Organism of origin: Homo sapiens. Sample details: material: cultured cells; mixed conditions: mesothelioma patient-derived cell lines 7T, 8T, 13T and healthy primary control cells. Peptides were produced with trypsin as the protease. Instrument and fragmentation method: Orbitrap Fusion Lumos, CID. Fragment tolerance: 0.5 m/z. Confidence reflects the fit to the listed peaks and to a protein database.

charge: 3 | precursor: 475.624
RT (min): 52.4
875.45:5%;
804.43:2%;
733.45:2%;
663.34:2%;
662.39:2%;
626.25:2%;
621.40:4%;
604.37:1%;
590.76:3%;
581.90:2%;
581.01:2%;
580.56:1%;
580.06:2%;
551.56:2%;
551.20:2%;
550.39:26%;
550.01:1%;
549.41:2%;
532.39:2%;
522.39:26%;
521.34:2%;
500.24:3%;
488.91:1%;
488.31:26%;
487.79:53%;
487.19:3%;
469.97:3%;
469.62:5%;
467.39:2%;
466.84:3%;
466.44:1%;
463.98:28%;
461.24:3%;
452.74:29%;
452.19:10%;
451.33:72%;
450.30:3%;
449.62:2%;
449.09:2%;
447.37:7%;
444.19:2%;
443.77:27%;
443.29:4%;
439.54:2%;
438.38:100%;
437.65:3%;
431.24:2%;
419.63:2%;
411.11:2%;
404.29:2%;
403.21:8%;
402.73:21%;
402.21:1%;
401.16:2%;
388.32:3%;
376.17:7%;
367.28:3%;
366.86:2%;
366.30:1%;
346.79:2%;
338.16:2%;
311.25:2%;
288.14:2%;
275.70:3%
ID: (+304.21)-EAVEAAVK(+304.21) - 0.95
Modifications: a TMTpro tag on the N-terminus and a TMTpro tag on K8 | Elemental formula: C51[13C]14H111N11[15N]4O19 | Share of listed intensity explained: 51% | Bond coverage: 4 of 7 | Protein match: Nicotinamide N-methyltransferase (NNMT, P40261) | Protein's organism: Homo sapiens | Neutral mass: 1423.850 Da
Peak labels:
- y4^2+, 346.79
- b4^2+, 367.28
- b6^2+, 438.38
- y1, 451.33
- y1 isotope, 452.19
- b7^2+, 487.79
- y2, 550.39
- y2 isotope, 551.20
- y3, 621.40
- b4, 733.45
- b5, 804.43
- b6, 875.45